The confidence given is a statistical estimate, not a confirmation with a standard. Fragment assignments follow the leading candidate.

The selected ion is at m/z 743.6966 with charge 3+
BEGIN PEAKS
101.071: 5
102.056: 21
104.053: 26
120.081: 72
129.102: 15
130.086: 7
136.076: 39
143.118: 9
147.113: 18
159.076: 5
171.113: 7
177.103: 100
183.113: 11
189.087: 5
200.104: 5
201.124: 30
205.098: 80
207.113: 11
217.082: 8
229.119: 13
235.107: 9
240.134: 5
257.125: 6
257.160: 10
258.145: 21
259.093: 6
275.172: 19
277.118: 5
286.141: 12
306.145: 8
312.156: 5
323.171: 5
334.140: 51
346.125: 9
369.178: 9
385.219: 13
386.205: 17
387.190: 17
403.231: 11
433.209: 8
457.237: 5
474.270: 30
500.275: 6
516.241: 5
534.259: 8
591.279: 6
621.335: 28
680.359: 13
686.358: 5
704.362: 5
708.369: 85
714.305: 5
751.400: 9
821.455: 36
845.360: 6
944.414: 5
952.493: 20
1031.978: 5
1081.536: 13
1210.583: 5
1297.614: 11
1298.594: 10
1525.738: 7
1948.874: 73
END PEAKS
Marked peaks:
  101.07 immonium Q
  102.06 immonium E
  104.05 immonium M
  120.08 immonium F
  129.10 y1-H2O+
  130.09 y1-NH3+
  143.12 int(GI-CO)
  147.11 y1+
  159.08 int(TG)
  171.11 int(GI)
  177.10 a2+
  183.11 int(VT-H2O)
  189.09 int(SE-CO)
  200.10 int(AQ)
  201.12 int(VT)
  205.10 b2+
  207.11 int(SF-CO)
  217.08 int(SE)
  229.12 int(EV)
  235.11 int(SF)
  257.13 int(QQ)
  257.16 y2-H2O+
  258.15 y2-NH3+
  259.09 int(EE)
  275.17 y2+
  277.12 int(FE)
  286.14 int(GID)
  306.15 a3+
  334.14 b3+
  346.13 int(SEE)
  385.22 y3-H2O+
  386.21 y3-NH3+
  387.19 int(EVTG)
  403.23 y3+
  433.21 b4+
  457.24 y4-NH3+
  474.27 y4+
  516.24 b5-H2O+
  534.26 b5+
  591.28 b6+
  621.34 y5+
  686.36 b7-H2O+
  704.36 b7+
  708.37 y6+
  821.46 y7+
  952.49 y8+
  1081.54 y9+
  1210.58 y10+
  1297.61 y11+
Best candidate: GFEVTGIDLSEEMLSFAQQK
Posterior probability: 99%
Other contenders: none
Mods: none
Elemental formula: C98H153N23O34S
Calculated mass: 2228.0671 Da
Error: +0.4 ppm
Explained intensity: 82%
Backbone bonds with an ion: 17 of 19
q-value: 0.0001
Protein: Putative methyltransferase YqeM (yqeM, P54458)
Location: 54-73
Taxon: Bacillus subtilis
Neutral mass: 2228.068 Da

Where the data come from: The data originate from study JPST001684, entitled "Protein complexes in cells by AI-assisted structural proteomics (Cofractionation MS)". The sample was sourced from Bacillus subtilis subsp. subtilis str. 168. The study maps protein–protein interactions in Bacillus subtilis by combining in-cell crosslinking MS, co-fractionation MS and AlphaFold-Multimer structure prediction. In this co-fractionation dataset, lysates of cells crosslinked in vivo with DSSO and of untreated cells (three replicates each) were separated by size exclusion chromatography and fractions analysed by label-free LC-MS/MS to compare co-elution profiles. Experimental condition: strain: 168. Proteolysis: trypsin. MS used: Q Exactive.